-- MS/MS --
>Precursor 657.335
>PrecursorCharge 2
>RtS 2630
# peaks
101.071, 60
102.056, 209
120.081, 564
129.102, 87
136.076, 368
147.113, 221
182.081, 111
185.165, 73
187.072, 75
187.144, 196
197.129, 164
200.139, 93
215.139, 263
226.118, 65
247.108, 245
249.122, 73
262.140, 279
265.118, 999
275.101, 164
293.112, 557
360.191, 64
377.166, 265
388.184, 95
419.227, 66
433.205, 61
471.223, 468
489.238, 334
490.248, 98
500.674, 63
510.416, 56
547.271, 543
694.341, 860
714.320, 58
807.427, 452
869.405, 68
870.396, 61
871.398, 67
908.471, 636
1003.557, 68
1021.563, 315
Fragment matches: y1 = 147.113, y2 = 262.140, y3 = 377.166, y4 = 490.248, y5 = 547.271, y6 = 694.341, y7 = 807.427, y8 = 908.471, y9 = 1021.563, b2 = 293.112, y1-18 = 129.102, b2-18 = 275.101, b3-18 = 388.184, b4-18 = 489.238, a1 = 102.056, a2 = 265.118, LT-28 internal = 187.144, LT-18 internal = 197.129, LT internal = 215.139, TLFG internal = 419.227, FGID internal = 433.205, immonium F = 120.081, immonium Y = 136.076
Best hit: EYLTLFGIDDK
ID confidence: 99%
Bond coverage: 9 of 10
Source protein: Histidine--tRNA ligase, cytoplasmic (HARS1, P12081)
Position in protein: 307-317
Organism: Homo sapiens
Precursor neutral mass: 1312.655 Da

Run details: Organism of origin: Homo sapiens. Experimental condition: run type: fraction series; strain: Hep3B; material: cells; health: hepatocellular carcinoma; method: Q Exactive, data-dependent LC-MS/MS; fraction: fraction 7. The spectra were recorded with HCD fragmentation.